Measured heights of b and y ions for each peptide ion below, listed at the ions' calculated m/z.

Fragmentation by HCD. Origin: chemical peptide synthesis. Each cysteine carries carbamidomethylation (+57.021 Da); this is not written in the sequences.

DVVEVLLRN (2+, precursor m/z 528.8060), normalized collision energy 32
133.061(100) <y1+>
215.103(790) <b2+>
289.162(150) <y2+>
307.703(10) <y5++>
314.171(250) <b3+>
402.246(280) <y3+>
421.758(20) <y7++>
443.214(210) <b4+>
515.330(530) <y4+>
542.282(70) <b5+>
614.398(770) <y5+>
655.366(30) <b6+>
743.441(1000) <y6+>
842.509(680) <y7+>
924.551(90) <b8+>

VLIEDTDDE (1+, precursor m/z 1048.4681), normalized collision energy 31
148.060(50) <y1+>
213.160(1000) <b2+>
263.087(130) <y2+>
326.244(500) <b3+>
378.114(150) <y3+>
455.286(380) <b4+>
479.162(200) <y4+>
570.313(420) <b5+>
594.189(270) <y5+>
671.361(250) <b6+>
723.232(480) <y6+>
786.388(270) <b7+>
836.316(400) <y7+>
901.415(280) <b8+>
949.400(50) <y8+>

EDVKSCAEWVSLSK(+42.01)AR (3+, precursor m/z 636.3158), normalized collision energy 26
175.119(30) <y1+>
245.077(20) <b2+>
246.156(50) <y2+>
308.692(30) <y5++>
352.208(30) <y6++>
401.743(20) <y7++>
416.262(80) <y3+>
460.195(10) <b8++>
503.294(410) <y4+>
553.235(120) <b9++>
602.769(40) <b10++>
616.378(200) <y5+>
646.285(30) <b11++>
703.410(1000) <y6+>
718.354(30) <y12++>
790.340(30) <b7+>
802.478(200) <y7+>
831.396(10) <b14++>
831.935(10) <y14++>
919.383(300) <b8+>
988.557(60) <y8+>
1105.462(190) <b9+>
1204.530(40) <b10+>
1291.562(10) <b11+>

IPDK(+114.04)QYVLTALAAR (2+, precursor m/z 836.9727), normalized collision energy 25
175.119(40) <y1+>
211.144(30) <b2+>
317.193(40) <y3+>
501.314(30) <y5+>
568.309(90) <b4+>
602.362(80) <y6+>
674.391(40) <y11++>
696.367(90) <b5+>
715.446(130) <y7+>
731.904(70) <y12++>
780.431(1000) <y13++>
814.515(90) <y8+>
859.431(60) <b6+>
958.499(80) <b7+>
977.578(170) <y9+>
1071.583(70) <b8+>
1105.636(180) <y10+>
1172.631(30) <b9+>
1356.752(40) <b11+>
1462.801(70) <y12+>

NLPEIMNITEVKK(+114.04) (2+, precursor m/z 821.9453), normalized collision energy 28
228.134(70) <b2+>
261.156(60) <y1+>
325.187(20) <b3+>
389.251(90) <y2+>
454.230(30) <b4+>
488.319(50) <y3+>
567.314(30) <b5+>
617.362(30) <y4+>
698.354(60) <b6+>
708.382(1000) <y11++>
718.409(130) <y5+>
764.924(40) <y12++>
812.397(10) <b7+>
831.493(50) <y6+>
925.481(10) <b8+>
945.536(110) <y7+>
1076.577(150) <y8+>
1189.661(70) <y9+>
1318.703(30) <y10+>
1415.756(220) <y11+>

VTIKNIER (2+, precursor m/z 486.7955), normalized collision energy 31
175.119(220) <y1+>
201.123(250) <b2+>
304.162(50) <y2+>
330.195(280) <y5++>
386.737(270) <y6++>
417.246(110) <y3+>
437.261(530) <y7++>
531.289(760) <y4+>
556.345(20) <b5+>
659.383(1000) <y5+>
772.468(610) <y6+>
798.472(10) <b7+>
873.515(190) <y7+>

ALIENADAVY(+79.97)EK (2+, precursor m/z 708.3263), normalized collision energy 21
147.113(40) <y1+>
185.128(280) <b2+>
276.155(100) <y2+>
298.213(280) <b3+>
427.255(230) <b4+>
519.185(490) <y3+>
541.298(100) <b5+>
559.724(70) <y9++>
612.335(140) <b6+>
616.266(1000) <y10++>
618.253(140) <y4+>
672.808(90) <y11++>
689.291(170) <y5+>
727.362(70) <b7+>
798.399(60) <b8+>
804.318(400) <y6+>
875.355(270) <y7+>
897.468(210) <b9+>
989.398(490) <y8+>
1118.440(550) <y9+>
1140.497(60) <b10+>
1231.524(230) <y10+>
1269.540(40) <b11+>

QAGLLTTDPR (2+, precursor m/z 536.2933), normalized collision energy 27
175.119(20) <y1+>
200.103(60) <b2+>
257.124(30) <b3+>
272.172(1000) <y2+>
370.208(50) <b4+>
387.199(10) <y3+>
483.293(20) <b5+>
488.246(50) <y4+>
589.294(230) <y5+>
702.378(190) <y6+>
800.415(50) <b8+>
815.462(20) <y7+>
872.484(110) <y8+>
943.521(20) <y9+>